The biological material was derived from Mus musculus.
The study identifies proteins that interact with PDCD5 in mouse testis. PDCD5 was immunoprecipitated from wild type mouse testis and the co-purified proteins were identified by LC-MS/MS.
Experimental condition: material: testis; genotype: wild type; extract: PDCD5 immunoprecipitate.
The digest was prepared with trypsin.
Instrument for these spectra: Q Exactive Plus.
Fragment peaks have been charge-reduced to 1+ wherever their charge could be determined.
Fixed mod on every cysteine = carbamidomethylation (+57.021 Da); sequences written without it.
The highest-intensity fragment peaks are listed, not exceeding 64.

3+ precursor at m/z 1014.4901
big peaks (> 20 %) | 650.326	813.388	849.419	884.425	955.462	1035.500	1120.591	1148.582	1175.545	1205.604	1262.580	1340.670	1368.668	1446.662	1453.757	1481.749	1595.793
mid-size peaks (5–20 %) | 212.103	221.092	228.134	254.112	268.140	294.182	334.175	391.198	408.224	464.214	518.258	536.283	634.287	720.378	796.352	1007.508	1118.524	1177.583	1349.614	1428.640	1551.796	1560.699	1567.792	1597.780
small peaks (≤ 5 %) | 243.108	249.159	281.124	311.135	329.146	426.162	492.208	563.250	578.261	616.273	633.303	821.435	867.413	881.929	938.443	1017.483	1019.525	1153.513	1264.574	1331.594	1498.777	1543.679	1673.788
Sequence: [Gln->pyro-Glu]-QRPGQGLEWIGRIAPGSGSTYYNEM[Oxidation]FK, probability 85%
Molecular formula: C136H201N37O41S | Bond coverage: 7 of 26 | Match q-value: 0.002 | Protein match: IgM heavy chain variable region (K7TRE7) | Protein positions: 31-57 | Species: Mus musculus | Precursor neutral mass: 3040.448 Da
Fragment annotation: internal GQG (243.108), b2 (268.140), y2 (294.182), b9^2 (518.258), b7 (720.378), b8 (849.419), y17-H2O^2 (938.443), b20-H2O^2 (1007.508), b9-H2O (1017.483), b9 (1035.500), a10 (1120.591), b10 (1148.582), b11 (1205.604)